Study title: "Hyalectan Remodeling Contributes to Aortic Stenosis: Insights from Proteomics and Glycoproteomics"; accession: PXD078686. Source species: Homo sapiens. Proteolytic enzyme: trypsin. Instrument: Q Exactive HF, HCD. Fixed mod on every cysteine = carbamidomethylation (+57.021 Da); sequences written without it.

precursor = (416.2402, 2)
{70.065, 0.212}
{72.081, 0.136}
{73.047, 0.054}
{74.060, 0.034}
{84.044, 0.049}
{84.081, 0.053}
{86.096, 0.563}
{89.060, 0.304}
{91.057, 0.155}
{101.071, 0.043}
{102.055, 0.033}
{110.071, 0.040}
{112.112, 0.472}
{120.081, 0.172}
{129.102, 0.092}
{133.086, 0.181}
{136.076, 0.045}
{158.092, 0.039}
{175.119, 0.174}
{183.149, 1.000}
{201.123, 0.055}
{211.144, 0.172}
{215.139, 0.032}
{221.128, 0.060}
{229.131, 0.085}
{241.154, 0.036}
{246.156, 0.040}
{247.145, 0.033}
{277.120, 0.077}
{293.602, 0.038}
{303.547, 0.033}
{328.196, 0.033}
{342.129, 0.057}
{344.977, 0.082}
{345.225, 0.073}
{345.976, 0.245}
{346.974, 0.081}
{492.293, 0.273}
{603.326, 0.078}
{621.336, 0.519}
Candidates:
1) IPEFIGR: possible
2) LPEFIGR: possible
The I/L forms fit the peaks equally well.
Peak annotations, taking the likeliest candidate: 70.065 -> imm(P), 84.044 -> imm(E-18), 86.096 -> imm(L/I), 102.055 -> imm(E), 120.081 -> imm(F), 158.092 -> y1-17, 175.119 -> y1, 183.149 -> a2, 211.144 -> b2, 277.120 -> EF internal, 328.196 -> y3-17, 345.225 -> y3, 492.293 -> y4, 603.326 -> y5-18, 621.336 -> y5